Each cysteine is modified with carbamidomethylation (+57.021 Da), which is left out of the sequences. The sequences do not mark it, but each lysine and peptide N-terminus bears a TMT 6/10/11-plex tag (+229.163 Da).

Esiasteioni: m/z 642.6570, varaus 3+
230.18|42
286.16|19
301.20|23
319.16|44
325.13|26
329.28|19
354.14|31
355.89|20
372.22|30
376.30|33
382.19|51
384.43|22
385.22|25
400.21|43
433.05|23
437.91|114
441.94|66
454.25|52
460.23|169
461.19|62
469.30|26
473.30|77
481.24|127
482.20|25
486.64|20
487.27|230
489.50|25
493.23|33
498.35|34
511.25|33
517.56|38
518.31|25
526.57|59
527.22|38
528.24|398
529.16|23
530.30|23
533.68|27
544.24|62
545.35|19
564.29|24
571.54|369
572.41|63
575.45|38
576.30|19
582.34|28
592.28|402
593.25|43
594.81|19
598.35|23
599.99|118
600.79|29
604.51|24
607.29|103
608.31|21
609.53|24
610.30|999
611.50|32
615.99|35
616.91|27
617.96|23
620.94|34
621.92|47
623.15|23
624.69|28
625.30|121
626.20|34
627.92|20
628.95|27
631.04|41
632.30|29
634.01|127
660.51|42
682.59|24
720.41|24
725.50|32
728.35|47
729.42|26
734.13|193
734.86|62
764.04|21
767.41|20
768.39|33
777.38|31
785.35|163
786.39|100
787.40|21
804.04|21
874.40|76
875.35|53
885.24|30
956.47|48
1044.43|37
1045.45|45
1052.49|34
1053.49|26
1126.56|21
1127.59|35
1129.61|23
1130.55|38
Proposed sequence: GISGPSGPP(+15.99)GPP(+15.99)GFP(+15.99)GDR
ID confidence: 75%
Alternative assignments: none of these (25%)
Neutral mass: 1924.949 Da
Fragment annotation: 460.23 is y4, 607.29 is y5 +F, 777.38 is y7 +P(+15.99)G, 874.40 is y8 +P, 437.91 is y8++, 1044.43 is y10 +P(+15.99)G, 571.54 is y11++ +P, 599.99 is y12++ +G, 400.21 is b2 +GI, 487.27 is b3 +S, 544.24 is b4 +G, 728.35 is b6 +PS, 785.35 is b7 +G, 1052.49 is b10 +PP(+15.99)G, 734.13 is b14++, 469.30 is b3-H2O, 767.41 is b7-H2O, 372.22 is a2, 461.19 is y4 iso1, 545.35 is b4 iso1, 608.31 is y5 iso1, 729.42 is b6 iso1, 786.39 is b7 iso1, 875.35 is y8 iso1, 1053.49 is b10 iso1

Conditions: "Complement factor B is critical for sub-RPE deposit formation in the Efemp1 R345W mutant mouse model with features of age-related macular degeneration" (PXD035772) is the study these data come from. The specimen is from Mus musculus. The peptides come from proteins digested with trypsin. MS instrument: Orbitrap Fusion Lumos | fragmentation: CID. The fragment scans are low resolution (about ±0.5 m/z).